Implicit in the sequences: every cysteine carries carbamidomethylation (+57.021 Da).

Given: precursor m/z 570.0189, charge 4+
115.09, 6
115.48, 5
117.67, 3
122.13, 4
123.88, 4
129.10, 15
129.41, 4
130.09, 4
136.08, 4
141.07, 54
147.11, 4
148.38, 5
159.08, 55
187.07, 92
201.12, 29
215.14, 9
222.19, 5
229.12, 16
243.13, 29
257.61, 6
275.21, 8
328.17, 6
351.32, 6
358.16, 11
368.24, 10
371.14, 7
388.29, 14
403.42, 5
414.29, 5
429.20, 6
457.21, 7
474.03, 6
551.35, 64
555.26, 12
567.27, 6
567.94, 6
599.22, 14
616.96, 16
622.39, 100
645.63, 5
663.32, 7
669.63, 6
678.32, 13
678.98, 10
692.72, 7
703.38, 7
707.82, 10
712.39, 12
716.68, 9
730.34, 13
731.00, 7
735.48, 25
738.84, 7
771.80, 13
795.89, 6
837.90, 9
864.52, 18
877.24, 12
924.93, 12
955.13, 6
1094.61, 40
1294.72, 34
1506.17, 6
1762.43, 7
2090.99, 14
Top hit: ADLEMQIESLTEELAYLKK with an iron(III) ion in place of three protons (+52.911 Da) (unlocalised)
Match confidence: good
Peak identities: 129.10 y1-H2O, 130.09 y1-NH3, 136.08 imm. Y, 147.11 y1, 159.08 a2, 187.07 b2, 201.12 int. SL, 215.14 int. LT, 229.12 int. DL, 243.13 int. LE, 275.21 y2, 358.16 int. DLE, 368.24 y6^2+, 388.29 y3, 429.20 b4, 551.35 y4, 616.96 y15^3+, 622.39 y5, 735.48 y6, 738.84 y12^2+, 864.52 y7, 924.93 y15^2+, 1094.61 y9, 1294.72 y11, 2090.99 y17

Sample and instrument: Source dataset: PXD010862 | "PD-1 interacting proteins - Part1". The sample derives from Mus musculus. The sample: material: CD4+ effector T cells; extract: Strep-Tactin affinity purification of PD-1 complexes. Peptides were produced with trypsin as the protease. Instrument of acquisition: Orbitrap Fusion Lumos. Fragment m/z values are singly charged equivalents where a charge could be assigned, and as recorded otherwise.